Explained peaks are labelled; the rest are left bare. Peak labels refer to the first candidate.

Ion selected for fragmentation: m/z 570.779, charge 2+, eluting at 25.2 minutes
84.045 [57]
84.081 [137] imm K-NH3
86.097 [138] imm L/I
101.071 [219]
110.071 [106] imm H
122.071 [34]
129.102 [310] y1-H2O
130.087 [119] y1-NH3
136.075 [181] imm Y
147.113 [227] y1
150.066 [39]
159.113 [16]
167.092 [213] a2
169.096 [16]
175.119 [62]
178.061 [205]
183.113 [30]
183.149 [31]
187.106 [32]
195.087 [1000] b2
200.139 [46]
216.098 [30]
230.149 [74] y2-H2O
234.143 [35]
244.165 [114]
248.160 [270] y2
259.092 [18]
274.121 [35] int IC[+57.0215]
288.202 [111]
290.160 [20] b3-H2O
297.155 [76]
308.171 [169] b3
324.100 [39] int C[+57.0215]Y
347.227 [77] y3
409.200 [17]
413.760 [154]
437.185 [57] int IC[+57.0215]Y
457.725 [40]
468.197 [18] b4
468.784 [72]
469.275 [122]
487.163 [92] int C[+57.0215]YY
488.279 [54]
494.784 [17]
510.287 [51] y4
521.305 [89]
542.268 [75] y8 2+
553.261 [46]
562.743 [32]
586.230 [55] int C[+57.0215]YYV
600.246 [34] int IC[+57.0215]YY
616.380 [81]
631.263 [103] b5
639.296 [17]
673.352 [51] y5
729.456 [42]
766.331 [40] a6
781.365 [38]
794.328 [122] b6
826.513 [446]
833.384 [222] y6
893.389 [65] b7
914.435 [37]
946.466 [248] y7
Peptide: GHIC[+57.0215]YYVTK - 0.99
Modifications: carbamidomethylation on C4
Bond coverage: 8 of 8
Protein match: hydroxyacylglutathione hydrolase (100118152, A0A7M7G347)
Protein's organism: Nasonia vitripennis

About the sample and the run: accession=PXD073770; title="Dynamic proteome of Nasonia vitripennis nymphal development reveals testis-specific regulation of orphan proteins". In terms of species, the sample is from Nasonia vitripennis. The enzyme used for digestion was trypsin. Instrument of acquisition: Q Exactive HF.